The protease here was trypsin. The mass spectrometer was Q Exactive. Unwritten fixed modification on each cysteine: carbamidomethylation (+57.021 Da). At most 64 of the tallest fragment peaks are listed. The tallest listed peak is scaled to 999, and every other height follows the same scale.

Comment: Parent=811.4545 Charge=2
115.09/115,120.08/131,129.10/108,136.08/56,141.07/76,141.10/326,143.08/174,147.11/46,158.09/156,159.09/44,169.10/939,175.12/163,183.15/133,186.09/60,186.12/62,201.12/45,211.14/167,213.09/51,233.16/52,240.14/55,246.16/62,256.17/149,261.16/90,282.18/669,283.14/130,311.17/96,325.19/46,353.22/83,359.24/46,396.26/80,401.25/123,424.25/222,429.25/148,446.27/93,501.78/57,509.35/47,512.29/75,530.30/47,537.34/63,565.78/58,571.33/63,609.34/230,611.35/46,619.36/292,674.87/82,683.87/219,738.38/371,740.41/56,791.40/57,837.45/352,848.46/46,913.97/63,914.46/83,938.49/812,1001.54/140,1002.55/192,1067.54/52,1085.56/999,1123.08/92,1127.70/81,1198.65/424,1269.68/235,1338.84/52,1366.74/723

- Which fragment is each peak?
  [(175.12, "y1 +R"), (246.16, "y2 +A"), (359.24, "y3 +L"), (446.27, "y4 +S"), (609.34, "y5 +Y"), (738.38, "y6 +E"), (837.45, "y7 +V"), (938.49, "y8 +T"), (1085.56, "y9 +F"), (1198.65, "y10 +L"), (1269.68, "y11 +A"), (1366.74, "y12 +P"), (683.87, "y12++"), (143.08, "b2 +AA"), (256.17, "b3 +L"), (353.22, "b4 +P"), (424.25, "b5 +A"), (537.34, "b6 +L"), (158.09, "y1-NH3"), (429.25, "y4-NH3"), (1067.54, "y9-H2O"), (674.87, "y12-H2O++"), (115.09, "a2"), (396.26, "a5"), (509.35, "a6"), (141.10, "PA-CO internal"), (169.10, "PA internal"), (183.15, "LP-CO internal"), (201.12, "TV internal"), (211.14, "LP internal"), (233.16, "LF-CO internal"), (261.16, "LF internal"), (282.18, "ALP internal"), (530.30, "PALFT internal"), (120.08, "imm(F)"), (136.08, "imm(Y)")]

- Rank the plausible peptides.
  AALPALFTVEYSLAR, probability 0.99